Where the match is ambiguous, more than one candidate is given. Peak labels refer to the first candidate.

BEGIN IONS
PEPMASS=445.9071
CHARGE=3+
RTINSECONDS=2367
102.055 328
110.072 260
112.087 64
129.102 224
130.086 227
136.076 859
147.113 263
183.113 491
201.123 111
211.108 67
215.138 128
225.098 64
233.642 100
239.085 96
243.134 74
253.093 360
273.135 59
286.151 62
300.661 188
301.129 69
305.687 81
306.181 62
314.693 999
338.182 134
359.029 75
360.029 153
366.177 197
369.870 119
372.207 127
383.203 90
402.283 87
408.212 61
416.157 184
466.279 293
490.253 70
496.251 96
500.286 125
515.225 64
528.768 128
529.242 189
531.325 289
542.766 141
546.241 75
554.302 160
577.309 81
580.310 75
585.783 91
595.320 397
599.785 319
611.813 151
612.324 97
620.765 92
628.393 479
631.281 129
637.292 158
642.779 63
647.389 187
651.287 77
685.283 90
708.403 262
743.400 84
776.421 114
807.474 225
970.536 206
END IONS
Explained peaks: {"y1": 147.113, "y3": 466.279, "y3^2": 233.642, "y4": 595.320, "y5": 708.403, "y6": 807.474, "y7": 970.536, "y8^2": 554.302, "y8^3": 369.870, "y9^2": 611.813, "y9^3": 408.212, "b3": 366.177, "b4": 529.242, "y1-18": 129.102, "y1-17": 130.086, "y4-18": 577.309, "b2-18": 211.108, "a2": 201.123, "a3": 338.182, "internal DHY": 416.157, "internal DHYV": 515.225, "imm E": 102.055, "imm H": 110.072, "imm R-17": 112.087, "imm Y": 136.076}
Possible peptides:
- IDHYVLEYRK (confident)
Chemical formula: C62H94N16O17 | Calculated monoisotopic mass: 1334.6983 Da | Explained intensity: 46% | Bond coverage: 8 of 9 | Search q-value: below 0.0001 | From protein: Fibronectin type III and SPRY domain-containing protein 1 (Fsd1, Q7TPM6) | Position in protein: 195-204 | Protein's organism: Mus musculus | Observed mass: 1334.699 Da | Order not fixed by the main ion series: Y8-R9

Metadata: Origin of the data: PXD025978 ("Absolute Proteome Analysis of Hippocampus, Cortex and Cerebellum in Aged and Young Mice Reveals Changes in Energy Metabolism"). Sample origin: Mus musculus. Recorded for this sample: strain: C57BL/10J; extract: SDS lysate, MED FASP LysC and trypsin digest. Digest: trypsin. Instrument = Q Exactive HF; fragmentation = HCD.